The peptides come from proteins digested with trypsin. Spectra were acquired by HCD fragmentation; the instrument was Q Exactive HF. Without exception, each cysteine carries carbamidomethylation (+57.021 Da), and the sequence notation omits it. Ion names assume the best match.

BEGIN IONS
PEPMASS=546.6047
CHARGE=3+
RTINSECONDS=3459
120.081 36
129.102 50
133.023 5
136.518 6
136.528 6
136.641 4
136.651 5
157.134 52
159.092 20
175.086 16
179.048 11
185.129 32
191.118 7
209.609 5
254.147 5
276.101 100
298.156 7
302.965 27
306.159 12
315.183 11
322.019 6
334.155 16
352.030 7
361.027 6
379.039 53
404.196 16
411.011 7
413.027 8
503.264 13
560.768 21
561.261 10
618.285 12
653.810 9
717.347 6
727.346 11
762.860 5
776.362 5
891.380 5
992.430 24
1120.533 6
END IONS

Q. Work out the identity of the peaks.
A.
- 179.048: y1
- 276.101: y2
- 404.196: y3
- 503.264: y4
- 618.285: y5
- 776.362: y7
- 891.380: y8
- 992.430: y9
- 1120.533: y10
- 560.768: y10(2+)
- 653.810: y11(2+)
- 727.346: y12(2+)
- 762.860: y13(2+)
- 185.129: b2
- 157.134: a2
- 306.159: int(FW-CO)
- 315.183: int(WK)
- 334.155: int(FW)
- 120.081: Imm-F
- 159.092: Imm-W

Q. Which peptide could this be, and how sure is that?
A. LAFWKTDASDVKPC (secure, 99%)

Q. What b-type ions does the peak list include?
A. b2.

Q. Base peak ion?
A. m/z 276.101, ion y2, the last 2 residues (PC), charge 1+.

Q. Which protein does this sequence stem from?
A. Beta-2-glycoprotein 1 (APOH, P02749), residues 332 to 345.

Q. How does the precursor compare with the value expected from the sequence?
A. A theoretical m/z of 546.6046 puts the error at +0.2 ppm.